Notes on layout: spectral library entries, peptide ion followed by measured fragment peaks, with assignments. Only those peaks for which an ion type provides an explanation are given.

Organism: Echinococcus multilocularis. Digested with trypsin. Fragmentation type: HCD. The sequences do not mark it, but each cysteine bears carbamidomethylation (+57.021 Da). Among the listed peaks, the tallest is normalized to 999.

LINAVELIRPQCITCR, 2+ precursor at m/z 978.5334
158.093; 144 y1-NH3+
175.119; 744 y1+
186.088; 202 internal NA
199.180; 454 a2+
226.119; 137 internal PQ
227.175; 269 b2+
228.135; 106 internal IN
285.157; 166 internal NAV
299.172; 138 internal INA
318.125; 143 y2-NH3+
335.150; 110 y2+
341.218; 524 b3+
398.242; 145 internal INAV
412.257; 479 b4+
414.199; 122 internal NAVE
419.170; 131 y3-NH3+
436.199; 109 y3+
623.339; 112 b6-NH3+
640.367; 267 b6+
658.848; 624 y10++
709.309; 99 y5+
753.444; 120 b7+
856.927; 125 y14-NH3++
865.444; 125 y14++
917.393; 96 y7-NH3+
934.420; 999 y7+
969.519; 182 prec-H2O++
970.021; 488 prec-NH3++
1022.637; 375 b9+
1073.501; 468 y8-NH3+
1186.582; 360 y9-NH3+
1299.668; 289 y10-NH3+
1428.708; 512 y11-NH3+
1527.760; 140 y12-NH3+
1598.817; 145 y13-NH3+
1712.832; 126 y14-NH3+
Confidence in the match: very high, 99%